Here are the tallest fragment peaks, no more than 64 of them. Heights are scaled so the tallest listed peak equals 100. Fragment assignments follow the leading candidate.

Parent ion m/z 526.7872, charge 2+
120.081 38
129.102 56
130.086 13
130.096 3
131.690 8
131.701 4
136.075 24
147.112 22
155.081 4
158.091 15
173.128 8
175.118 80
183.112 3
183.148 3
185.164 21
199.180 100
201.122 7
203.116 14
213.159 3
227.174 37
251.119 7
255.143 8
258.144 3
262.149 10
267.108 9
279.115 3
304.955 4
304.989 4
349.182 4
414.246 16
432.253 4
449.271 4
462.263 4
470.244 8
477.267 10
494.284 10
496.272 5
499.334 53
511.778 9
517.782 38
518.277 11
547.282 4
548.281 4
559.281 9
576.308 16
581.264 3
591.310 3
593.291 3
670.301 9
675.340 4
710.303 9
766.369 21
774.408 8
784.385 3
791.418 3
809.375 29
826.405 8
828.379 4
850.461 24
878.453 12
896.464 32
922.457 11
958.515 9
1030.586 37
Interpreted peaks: 175.118 -> y1 +R | 262.149 -> y2 +S | 349.182 -> y3 +S | 462.263 -> y4 +L | 576.308 -> y5 +N | 826.405 -> y7 +VE(na) | 470.244 -> y8^2+ +I | 227.174 -> b2 +LI | 477.267 -> b4 +VE(na) | 591.310 -> b5 +N | 791.418 -> b7 +LS | 878.453 -> b8 +S | 158.091 -> y1-NH3 | 559.281 -> y5-NH3 | 710.303 -> y6-NH3 | 809.375 -> y7-NH3 | 922.457 -> y8-NH3 | 774.408 -> b7-NH3 | 199.180 -> a2 | 449.271 -> a4 | 850.461 -> a8 | 517.782 -> p-H2O^2+ | 518.277 -> p-NH3^2+ | 173.128 -> internal LS-CO | 183.112 -> internal LS-H2O | 185.164 -> internal IV-CO | 201.122 -> internal LS | 213.159 -> internal IV
Proposed sequence: LIVENLSSR plus a sodium ion in place of a proton (+21.982 Da), site not determined
Posterior probability: 90%
Close rivals: none found

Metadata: Taxon: Mus musculus. The sample: material: male germ cells; fraction: fraction 3. The digesting enzyme was trypsin. Spectra were acquired by HCD fragmentation; the instrument was Q Exactive HF.